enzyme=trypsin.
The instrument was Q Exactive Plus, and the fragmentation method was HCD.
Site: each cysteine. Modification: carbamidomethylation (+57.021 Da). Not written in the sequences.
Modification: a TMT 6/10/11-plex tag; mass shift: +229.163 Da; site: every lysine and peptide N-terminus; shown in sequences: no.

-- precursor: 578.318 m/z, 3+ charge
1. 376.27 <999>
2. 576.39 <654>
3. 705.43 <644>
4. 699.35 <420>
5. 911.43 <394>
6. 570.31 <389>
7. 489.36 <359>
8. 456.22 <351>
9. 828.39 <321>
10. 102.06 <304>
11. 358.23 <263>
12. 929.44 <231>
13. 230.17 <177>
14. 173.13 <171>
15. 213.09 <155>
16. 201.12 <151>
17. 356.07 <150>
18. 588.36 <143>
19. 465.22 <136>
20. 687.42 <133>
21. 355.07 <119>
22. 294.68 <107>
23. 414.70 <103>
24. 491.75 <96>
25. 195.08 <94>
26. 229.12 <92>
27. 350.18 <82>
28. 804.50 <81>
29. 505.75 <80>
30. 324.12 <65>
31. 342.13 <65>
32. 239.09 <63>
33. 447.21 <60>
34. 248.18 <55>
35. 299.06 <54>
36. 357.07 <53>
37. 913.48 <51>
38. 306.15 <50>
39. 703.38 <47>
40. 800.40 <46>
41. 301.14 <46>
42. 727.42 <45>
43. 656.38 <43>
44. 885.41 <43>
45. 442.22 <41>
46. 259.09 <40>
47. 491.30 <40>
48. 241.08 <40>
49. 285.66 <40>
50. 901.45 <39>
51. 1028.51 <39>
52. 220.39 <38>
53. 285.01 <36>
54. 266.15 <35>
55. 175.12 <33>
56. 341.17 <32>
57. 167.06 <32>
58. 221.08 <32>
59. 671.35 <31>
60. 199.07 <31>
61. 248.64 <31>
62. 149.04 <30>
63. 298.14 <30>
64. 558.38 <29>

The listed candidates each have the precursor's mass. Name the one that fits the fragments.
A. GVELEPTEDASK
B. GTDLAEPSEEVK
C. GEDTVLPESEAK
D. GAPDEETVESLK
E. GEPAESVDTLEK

D, GAPDEETVESLK. Compare the matched b and y ions: 1 for A, 2 for B, 1 for C, 11 for D and 2 for E.

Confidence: confident, 99%
Fragment annotation: 376.27 [y1]; 576.39 [y3]; 705.43 [y4]; 699.35 [b5]; 911.43 [b7-H2O]; 570.31 [b4]; 489.36 [y2]; 828.39 [b6]; 102.06 [imm(E)]; 358.23 [b2]; 929.44 [b7]; 230.17 [tag ion]; 173.13 [internal TV-CO]; 213.09 [internal PD]; 201.12 [internal TV]; 687.42 [y4-H2O]; 229.12 [internal VE]; 804.50 [y5]; 324.12 [internal PDE-H2O]; 342.13 [internal PDE]; 800.40 [a6]; 259.09 [internal EE]; 241.08 [internal EE-H2O]; 901.45 [a7]; 1028.51 [b8]; 671.35 [a5]; 558.38 [y3-H2O]